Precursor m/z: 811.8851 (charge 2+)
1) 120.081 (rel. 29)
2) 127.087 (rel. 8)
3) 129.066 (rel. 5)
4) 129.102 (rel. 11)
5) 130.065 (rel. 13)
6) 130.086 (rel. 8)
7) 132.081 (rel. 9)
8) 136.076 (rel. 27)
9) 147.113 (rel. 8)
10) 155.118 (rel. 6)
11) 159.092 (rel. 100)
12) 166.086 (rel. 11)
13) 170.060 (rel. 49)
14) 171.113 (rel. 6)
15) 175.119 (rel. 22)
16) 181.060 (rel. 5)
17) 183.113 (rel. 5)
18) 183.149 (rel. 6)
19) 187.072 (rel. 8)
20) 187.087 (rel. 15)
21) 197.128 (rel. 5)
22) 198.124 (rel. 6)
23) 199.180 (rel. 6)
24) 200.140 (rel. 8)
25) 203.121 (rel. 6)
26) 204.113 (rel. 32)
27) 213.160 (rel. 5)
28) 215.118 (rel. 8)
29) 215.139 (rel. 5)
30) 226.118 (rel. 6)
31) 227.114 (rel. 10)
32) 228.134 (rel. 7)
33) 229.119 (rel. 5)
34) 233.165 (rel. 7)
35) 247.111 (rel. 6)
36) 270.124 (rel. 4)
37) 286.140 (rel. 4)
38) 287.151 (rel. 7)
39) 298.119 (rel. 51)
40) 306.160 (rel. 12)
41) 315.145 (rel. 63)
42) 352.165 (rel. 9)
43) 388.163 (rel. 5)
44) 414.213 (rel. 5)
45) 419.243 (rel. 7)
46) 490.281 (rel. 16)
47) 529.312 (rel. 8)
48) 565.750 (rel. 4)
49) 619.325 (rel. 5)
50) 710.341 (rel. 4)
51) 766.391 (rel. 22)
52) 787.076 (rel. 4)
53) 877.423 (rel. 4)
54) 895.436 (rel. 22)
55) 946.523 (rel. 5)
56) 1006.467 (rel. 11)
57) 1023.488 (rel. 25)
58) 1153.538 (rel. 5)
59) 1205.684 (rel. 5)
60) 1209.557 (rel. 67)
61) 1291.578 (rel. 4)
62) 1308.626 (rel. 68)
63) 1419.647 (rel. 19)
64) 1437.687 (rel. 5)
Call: WQVGEQEFEALMR (99%)
Calculated mass: 1621.7559 Da; Explained intensity: 62%; Backbone bonds with an ion: 10 of 12; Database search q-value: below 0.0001; Species: Dicentrarchus labrax; Precursor neutral mass: 1621.756 Da
Peaks accounted for: 175.119 [y1+]; 306.160 [y2+]; 419.243 [y3+]; 490.281 [y4+]; 619.325 [y5+]; 766.391 [y6+]; 895.436 [y7+]; 1023.488 [y8+]; 1209.557 [y10+]; 1308.626 [y11+]; 315.145 [b2+]; 414.213 [b3+]; 877.423 [y7-H2O+]; 1006.467 [y8-NH3+]; 1419.647 [y12-NH3+]; 298.119 [b2-NH3+]; 287.151 [a2+]; 187.072 [int GE]; 200.140 [int QV-CO]; 228.134 [int QV]; 286.140 [int VGE]; 120.081 [immonium F]; 159.092 [immonium W]

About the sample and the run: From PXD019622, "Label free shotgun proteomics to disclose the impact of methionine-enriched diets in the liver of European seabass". The material is from Dicentrarchus labrax. Protease for the digest: trypsin. The experiment used Q Exactive as its mass spectrometer.